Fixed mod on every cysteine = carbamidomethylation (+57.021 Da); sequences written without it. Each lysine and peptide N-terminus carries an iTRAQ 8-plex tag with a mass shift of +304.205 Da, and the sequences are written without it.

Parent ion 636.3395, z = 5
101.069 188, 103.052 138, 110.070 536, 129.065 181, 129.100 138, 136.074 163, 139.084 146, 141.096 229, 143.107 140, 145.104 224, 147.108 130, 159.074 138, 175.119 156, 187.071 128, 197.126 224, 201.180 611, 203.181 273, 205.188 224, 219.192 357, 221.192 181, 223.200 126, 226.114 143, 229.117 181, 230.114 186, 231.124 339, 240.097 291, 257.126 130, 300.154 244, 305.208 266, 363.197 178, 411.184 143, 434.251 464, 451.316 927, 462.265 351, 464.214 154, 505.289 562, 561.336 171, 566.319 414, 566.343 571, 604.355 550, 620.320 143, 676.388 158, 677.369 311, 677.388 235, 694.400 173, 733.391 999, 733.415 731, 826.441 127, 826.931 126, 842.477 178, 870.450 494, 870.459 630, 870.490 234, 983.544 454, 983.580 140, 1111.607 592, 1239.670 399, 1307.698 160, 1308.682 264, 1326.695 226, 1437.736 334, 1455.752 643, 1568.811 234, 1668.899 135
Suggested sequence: EAVEHLQQSELTQQLNALFQDK - confident
Modified residues: only the fixed ones; Formula: C125[13C]14H225N37[15N]2O45; Monoisotopic mass: 3176.6927 Da; Mass error: -9.9 ppm; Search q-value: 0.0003; Order not fixed by the main ion series: T12-F19
Matched peaks: 110.070 [imm H], 229.117 [VE internal], 230.114 [TQ internal], 257.126 [QQ internal], 300.154 [AVE internal], 434.251 [b1], 451.316 [y1], 505.289 [b2], 566.343 [y2], 604.355 [b3], 676.388 [y3-H2O], 677.369 [y3-NH3], 694.400 [y3], 733.415 [b4], 826.441 [b12-H2O++], 826.931 [b12-NH3++], 870.459 [b5], 983.544 [b6], 1111.607 [b7], 1239.670 [b8], 1308.682 [b9-H2O], 1326.695 [b9], 1437.736 [b10-H2O], 1455.752 [b10], 1568.811 [b11]

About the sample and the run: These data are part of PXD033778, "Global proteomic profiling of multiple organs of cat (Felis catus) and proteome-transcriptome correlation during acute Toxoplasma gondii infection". In terms of species, the sample is from Felis catus. Sample details: time: 7 days post-infection. Proteins were cut into peptides with trypsin. The mass spectrometer was TripleTOF 5600.